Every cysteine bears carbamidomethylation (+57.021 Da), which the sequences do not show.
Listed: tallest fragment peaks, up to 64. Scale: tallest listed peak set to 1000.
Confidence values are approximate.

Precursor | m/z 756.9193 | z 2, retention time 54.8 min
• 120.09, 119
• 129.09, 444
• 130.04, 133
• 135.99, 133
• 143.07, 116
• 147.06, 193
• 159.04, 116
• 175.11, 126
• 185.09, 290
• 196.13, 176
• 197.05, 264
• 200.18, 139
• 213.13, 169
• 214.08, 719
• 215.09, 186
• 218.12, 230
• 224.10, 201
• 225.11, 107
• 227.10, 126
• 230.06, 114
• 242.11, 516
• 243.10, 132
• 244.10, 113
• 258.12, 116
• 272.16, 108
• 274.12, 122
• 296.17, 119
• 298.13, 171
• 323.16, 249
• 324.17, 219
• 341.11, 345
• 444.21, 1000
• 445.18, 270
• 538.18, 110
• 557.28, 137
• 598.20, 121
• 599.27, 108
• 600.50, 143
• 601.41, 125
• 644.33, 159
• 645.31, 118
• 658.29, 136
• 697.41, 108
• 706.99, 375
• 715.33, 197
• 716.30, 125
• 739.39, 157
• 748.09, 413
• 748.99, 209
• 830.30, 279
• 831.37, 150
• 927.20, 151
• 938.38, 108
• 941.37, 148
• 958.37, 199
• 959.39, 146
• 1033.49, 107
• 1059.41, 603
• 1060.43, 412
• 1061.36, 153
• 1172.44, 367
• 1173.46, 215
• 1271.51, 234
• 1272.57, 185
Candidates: {"QIVITQDASLPEAK": "99%"}
Calculated mass: 1511.8195 Da; Matched intensity: 60%; Precursor neutral mass: 1511.824 Da; Order taken from the database: Q1-I2, P11-E12
Ion assignments: 129.09 y1-18, 147.06 y1, 214.08 a2, 218.12 y2, 224.10 b2-18, 242.11 b2, 323.16 b3-18, 341.11 b3, 444.21 y4, 445.18 y4 13C, 538.18 b5-17, 557.28 y5, 644.33 y6, 715.33 y7, 748.09 p-18^2, 830.30 y8, 831.37 y8 13C, 938.38 b9-18, 941.37 y9-17, 958.37 y9, 959.39 y9 13C, 1059.41 y10, 1060.43 y10 13C, 1172.44 y11, 1173.46 y11 13C, 1271.51 y12, 1272.57 y12 13C

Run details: The origin of the sample is Exaiptasia diaphana. Sample details: material: host tissue fraction (symbionts removed). Protease for the digest: trypsin. The mass spectrometer used was Orbitrap Fusion Lumos, with HCD as the fragmentation method. MS2 resolution: low (0.5 m/z tolerance).